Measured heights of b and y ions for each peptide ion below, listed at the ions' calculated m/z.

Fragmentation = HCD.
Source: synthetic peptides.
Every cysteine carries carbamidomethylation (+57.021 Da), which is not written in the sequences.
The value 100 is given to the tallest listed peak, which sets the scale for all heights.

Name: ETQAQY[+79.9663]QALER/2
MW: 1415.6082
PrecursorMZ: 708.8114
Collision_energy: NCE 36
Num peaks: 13
175.119 44 y1
231.098 1 b2
304.162 36 y2
359.156 7 b3
417.246 31 y3
430.193 4 b4
488.283 44 y4
494.218 4 y7²⁺
529.737 4 y8²⁺
616.341 39 y5
859.371 84 y6
987.430 32 y7
1058.467 100 y8

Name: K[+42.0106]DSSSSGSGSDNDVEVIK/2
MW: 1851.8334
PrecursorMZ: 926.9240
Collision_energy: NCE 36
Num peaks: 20
147.113 32 y1
260.197 32 y2
286.140 100 b2
359.265 17 y3
373.172 62 b3
460.204 4 b4
488.308 29 y4
587.376 21 y5
702.403 7 y6
816.446 8 y7
931.473 6 y8
1018.505 5 y9
1075.527 17 y10
1162.559 11 y11
1219.580 20 y12
1266.472 3 b13
1306.612 13 y13
1393.644 10 y14
1480.676 3 y15
1567.708 3 y16

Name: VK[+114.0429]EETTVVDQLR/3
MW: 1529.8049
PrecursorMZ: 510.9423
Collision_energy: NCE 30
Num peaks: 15
175.119 8 y1
288.203 3 y2
315.682 6 y5²⁺
342.214 3 b2
365.216 1 y6²⁺
416.262 24 y3
471.256 4 b3
531.289 68 y4
600.299 5 b4
630.357 100 y5
701.346 7 b5
729.425 22 y6
802.394 26 b6
830.473 3 y7
901.463 11 b7

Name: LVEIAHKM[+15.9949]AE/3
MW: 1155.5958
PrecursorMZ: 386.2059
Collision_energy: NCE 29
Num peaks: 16
148.060 42 y1
213.160 35 b2
219.098 25 y2
316.147 32 y5²⁺
342.202 22 b3
351.666 53 y6²⁺
366.133 13 y3
408.208 65 y7²⁺
472.729 88 y8²⁺
494.228 50 y4
505.279 3 b9²⁺
522.263 100 y9²⁺
631.287 52 y5
702.324 78 y6
815.408 35 y7
944.451 10 y8

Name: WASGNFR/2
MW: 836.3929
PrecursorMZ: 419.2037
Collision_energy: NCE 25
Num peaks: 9
175.119 2 y1
258.124 16 b2
322.187 1 y2
345.156 2 b3
402.177 6 b4
436.230 2 y3
493.252 18 y4
580.284 100 y5
651.321 71 y6

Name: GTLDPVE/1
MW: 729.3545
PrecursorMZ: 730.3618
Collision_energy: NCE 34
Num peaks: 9
148.060 2 y1
159.076 13 b2
247.129 19 y2
272.160 2 b3
344.182 100 y3
387.187 12 b4
459.209 12 y4
484.240 9 b5
583.309 10 b6

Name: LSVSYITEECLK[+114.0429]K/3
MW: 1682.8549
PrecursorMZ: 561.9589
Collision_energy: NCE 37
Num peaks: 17
147.113 25 y1
201.123 48 b2
387.224 8 b4
389.251 89 y2
502.335 35 y3
511.253 6 y7²⁺
550.287 9 b5
567.795 6 y8²⁺
662.365 49 y4
663.371 12 b6
791.408 60 y5
920.451 38 y6
1021.498 100 y7
1022.504 40 b9
1134.582 27 y8
1297.646 5 y9
1384.678 7 y10

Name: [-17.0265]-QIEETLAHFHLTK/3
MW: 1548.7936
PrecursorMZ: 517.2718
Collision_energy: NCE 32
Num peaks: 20
147.113 37 y1
225.123 56 b2
248.160 64 y2
323.190 4 y5²⁺
354.166 21 b3
361.245 27 y3
391.719 50 y6²⁺
427.238 82 y7²⁺
483.209 4 b4
483.780 56 y8²⁺
498.303 24 y4
534.303 100 y9²⁺
584.256 3 b5
595.285 1 b10²⁺
598.825 61 y10²⁺
663.346 54 y11²⁺
782.431 30 y6
853.468 32 y7
966.552 6 y8
1067.600 4 y9

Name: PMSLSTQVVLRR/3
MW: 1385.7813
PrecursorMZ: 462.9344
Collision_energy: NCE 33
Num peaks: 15
175.119 13 y1
229.101 7 b2
316.133 3 b3
385.753 1 y6²⁺
436.277 4 y7²⁺
444.304 2 y3
479.793 12 y8²⁺
536.335 11 y9²⁺
543.373 2 y4
579.851 100 y10²⁺
642.441 2 y5
645.372 81 y11²⁺
770.500 1 y6
871.547 1 y7
958.579 2 y8

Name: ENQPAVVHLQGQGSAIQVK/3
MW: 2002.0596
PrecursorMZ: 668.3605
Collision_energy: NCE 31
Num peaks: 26
147.113 16 y1
244.093 19 b2
244.166 3 y4²⁺
246.181 11 y2
372.151 10 b3
374.240 11 y3
487.324 5 y4
558.361 4 y5
587.304 3 b11²⁺
633.352 24 y12²⁺
651.333 5 b12²⁺
682.886 20 y13²⁺
702.414 17 y7
732.420 15 y14²⁺
738.378 100 b7
767.939 15 y15²⁺
816.465 100 y16²⁺
830.473 3 y8
875.437 6 b8
887.495 21 y9
988.521 3 b9
1015.553 13 y10
1116.580 2 b10
1128.637 18 y11
1265.696 12 y12
1364.765 4 y13

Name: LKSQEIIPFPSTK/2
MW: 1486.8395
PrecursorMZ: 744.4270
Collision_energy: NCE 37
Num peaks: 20
147.113 8 y1
242.186 17 b2
248.160 16 y2
329.218 6 b3
335.193 10 y3
432.245 100 y4
457.277 1 b4
579.314 10 y5
580.322 2 y10²⁺
586.320 7 b5
676.366 69 y6
687.885 3 y12²⁺
699.404 8 b6
789.451 13 y7
812.488 5 b7
902.535 5 y8
1031.577 4 y9
1056.609 2 b9
1159.636 1 y10
1246.668 6 y11

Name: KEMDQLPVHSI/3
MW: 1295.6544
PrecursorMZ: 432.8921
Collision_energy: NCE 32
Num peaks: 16
110.071 63 imm. H
132.102 5 y1
219.134 6 y2
252.610 2 b4²⁺
258.145 8 b2
276.661 38 y5²⁺
316.639 3 b5²⁺
356.193 100 y3
373.181 2 b6²⁺
389.185 22 b3
455.261 12 y4
504.212 33 b4
552.314 94 y5
632.271 46 b5
665.398 4 y6
745.355 3 b6

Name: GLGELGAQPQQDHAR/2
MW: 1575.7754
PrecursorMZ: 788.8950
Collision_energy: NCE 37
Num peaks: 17
171.113 17 b2
175.119 13 y1
228.134 14 b3
246.156 8 y2
357.177 12 b4
383.215 46 y3
426.210 8 y7²⁺
498.242 7 y4
626.300 3 y5
726.378 15 b8
754.359 4 y6
851.412 100 y7
979.470 15 y8
1050.508 15 y9
1107.529 45 y10
1220.613 14 y11
1406.677 4 y13